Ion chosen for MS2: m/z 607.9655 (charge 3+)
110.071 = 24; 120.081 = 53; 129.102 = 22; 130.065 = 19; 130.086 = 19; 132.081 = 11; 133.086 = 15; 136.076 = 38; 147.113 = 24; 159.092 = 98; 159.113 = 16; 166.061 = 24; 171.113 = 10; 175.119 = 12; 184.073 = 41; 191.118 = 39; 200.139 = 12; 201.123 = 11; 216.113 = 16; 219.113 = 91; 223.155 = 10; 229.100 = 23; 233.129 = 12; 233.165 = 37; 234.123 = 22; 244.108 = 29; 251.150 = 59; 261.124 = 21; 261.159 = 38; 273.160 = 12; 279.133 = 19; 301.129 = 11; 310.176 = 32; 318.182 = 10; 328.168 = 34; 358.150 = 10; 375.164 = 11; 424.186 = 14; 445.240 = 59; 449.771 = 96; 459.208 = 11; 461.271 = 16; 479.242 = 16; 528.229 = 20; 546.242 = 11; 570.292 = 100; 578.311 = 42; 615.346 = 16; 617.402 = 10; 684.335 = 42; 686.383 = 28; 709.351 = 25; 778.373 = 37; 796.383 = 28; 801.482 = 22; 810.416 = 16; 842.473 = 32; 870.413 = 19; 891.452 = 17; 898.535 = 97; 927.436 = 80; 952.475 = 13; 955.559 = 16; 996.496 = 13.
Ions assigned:
147.11  y1 +K
310.18  y2 +Y
570.29  y4 +PY
684.34  y5 +N
870.41  y6 +W
927.44  y7 +G
251.15  b2 +IH
479.24  b4 +PM
578.31  b5 +V
709.35  b6 +M
796.38  b7 +S
952.48  b9 +VG
129.10  y1-H2O
130.09  y1-NH3
778.37  b7-H2O
223.16  a2
328.17  internal PMV
358.15  internal GWN
375.16  internal NPY
424.19  internal PYY
459.21  internal PMVM
546.24  internal PMVMS
110.07  imm H
136.08  imm Y
159.09  imm W
Best match: IHPMVMSVGWNPYYK
Certainty: 99%
Chemical formula: C86H124N20O20S2
Calculated monoisotopic mass: 1820.8742 Da
Error: +0.2 ppm
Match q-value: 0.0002
Protein's organism: Phaffia rhodozyma
Measured neutral mass: 1820.875 Da

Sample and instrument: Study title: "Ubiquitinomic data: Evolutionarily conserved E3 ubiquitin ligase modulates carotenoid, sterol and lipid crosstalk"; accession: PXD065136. The origin of the sample is Phaffia rhodozyma. Experimental condition: strain: CBS 6938; material: cells; time: 12 h culture; extract: K-ε-GG ubiquitin remnant peptide enrichment. The digestion used trypsin. Fragmentation: HCD; instrument: Q Exactive HF-X.